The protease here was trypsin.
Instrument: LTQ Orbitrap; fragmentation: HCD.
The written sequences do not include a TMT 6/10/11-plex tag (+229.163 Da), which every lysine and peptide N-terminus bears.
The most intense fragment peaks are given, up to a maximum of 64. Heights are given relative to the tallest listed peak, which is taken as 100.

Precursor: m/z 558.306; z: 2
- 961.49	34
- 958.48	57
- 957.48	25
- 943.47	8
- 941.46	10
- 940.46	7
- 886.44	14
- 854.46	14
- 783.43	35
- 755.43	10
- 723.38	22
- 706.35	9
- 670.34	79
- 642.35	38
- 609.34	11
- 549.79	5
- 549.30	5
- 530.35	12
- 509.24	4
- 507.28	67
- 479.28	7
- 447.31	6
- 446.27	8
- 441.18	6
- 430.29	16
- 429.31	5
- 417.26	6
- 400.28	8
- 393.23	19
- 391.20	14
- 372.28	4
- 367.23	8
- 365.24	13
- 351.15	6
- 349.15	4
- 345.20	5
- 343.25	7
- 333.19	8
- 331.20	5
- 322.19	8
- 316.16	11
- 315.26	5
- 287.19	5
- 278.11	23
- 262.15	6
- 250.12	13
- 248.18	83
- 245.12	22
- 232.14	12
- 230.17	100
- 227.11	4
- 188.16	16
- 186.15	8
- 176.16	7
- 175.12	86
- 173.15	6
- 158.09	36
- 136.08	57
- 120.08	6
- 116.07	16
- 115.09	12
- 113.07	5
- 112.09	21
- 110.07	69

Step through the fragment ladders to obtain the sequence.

Precursor m/z 558.306 at 2+ works out to 1114.597 Da neutral mass.

y ions: C-terminus first, starting mass water plus a proton (19.018):
y1 175.12: +156.10 = R
y2 262.15: +87.03 = S
y3 333.19: +71.04 = A
y4 446.27: +113.08 = L/I
y5 609.34: +163.07 = Y
y6 723.38: +114.04 = N
From the final y ion to the whole peptide (MH+): 392.22 = Y with the terminal +229.16

b-ion ladder, read starting at the N-terminus, from a single proton (1.007):
b1 393.23: +392.22 = Y with the terminal +229.16
b2 507.28: +114.05 = N
b3 670.34: +163.06 = Y
b4 783.43: +113.09 = L/I
b5 854.46: +71.03 = A
Subtract the last b ion from the whole peptide (MH+, less water): 243.13 = a gap, perhaps R + S

Sequence matched: YNYLASR (theoretical mass 1114.597 Da). Telling L from I takes more than these masses.

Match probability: 99%
Annotation: 112.09 = immonium R-NH3; 136.08 = immonium Y; 158.09 = y1-NH3; 175.12 = y1; 230.17 = whole tag; 245.12 = y2-NH3; 250.12 = NY-CO internal; 262.15 = y2; 278.11 = NY internal; 316.16 = y3-NH3; 333.19 = y3; 365.24 = a1; 391.20 = NYL internal; 393.23 = b1; 446.27 = y4; 479.28 = a2; 507.28 = b2; 549.30 = p-H2O²⁺; 549.79 = p-NH3²⁺; 609.34 = y5; 642.35 = a3; 670.34 = b3; 706.35 = y6-NH3; 723.38 = y6; 755.43 = a4; 783.43 = b4; 854.46 = b5